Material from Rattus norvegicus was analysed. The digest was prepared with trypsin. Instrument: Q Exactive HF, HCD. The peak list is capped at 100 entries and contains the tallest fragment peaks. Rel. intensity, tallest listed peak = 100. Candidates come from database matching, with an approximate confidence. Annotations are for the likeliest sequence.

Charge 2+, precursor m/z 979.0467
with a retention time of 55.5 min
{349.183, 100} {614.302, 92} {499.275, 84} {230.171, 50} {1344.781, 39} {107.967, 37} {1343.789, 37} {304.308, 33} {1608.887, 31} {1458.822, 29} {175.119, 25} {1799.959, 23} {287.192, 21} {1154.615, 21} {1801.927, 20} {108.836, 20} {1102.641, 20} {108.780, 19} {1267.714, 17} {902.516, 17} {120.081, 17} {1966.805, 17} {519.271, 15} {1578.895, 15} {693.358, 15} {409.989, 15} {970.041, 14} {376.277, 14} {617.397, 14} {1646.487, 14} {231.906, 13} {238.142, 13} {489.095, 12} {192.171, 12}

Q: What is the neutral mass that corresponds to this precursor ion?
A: It is 1956.079 Da, since (m/z − 1.00728) × 2 gives that value.

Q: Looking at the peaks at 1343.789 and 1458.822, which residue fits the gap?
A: Between the peaks lies a gap of 115.033, matching aspartate (D), for which the residue mass is 115.027.

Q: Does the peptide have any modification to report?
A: Yes. Present: a TMT 6/10/11-plex tag on the N-terminus.

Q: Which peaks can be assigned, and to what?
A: 175.12 [y1]; 349.18 [y3]; 902.52 [y8]; 1102.64 [y10]; 1343.79 [y12]; 1458.82 [y13]; 287.19 [b1]; 499.28 [b3]; 614.30 [b4]; 1154.62 [b9]; 1267.71 [b10]; 1608.89 [b13]; 970.04 [prec-H2O++]; 230.17 [whole tag]; 1344.78 [y12 M+1]

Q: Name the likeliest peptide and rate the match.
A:
#1 (tmt)-GPDDLQSLVLLLDSSR (0.99)

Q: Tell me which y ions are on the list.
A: y1, y3, y8, y10, y12 and y13.

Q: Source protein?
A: NAD(+) hydrolase SARM1 (Sarm1, D3ZUM2), residues 323 to 338.

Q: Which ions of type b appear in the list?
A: b1, b3, b4, b9, b10 and b13.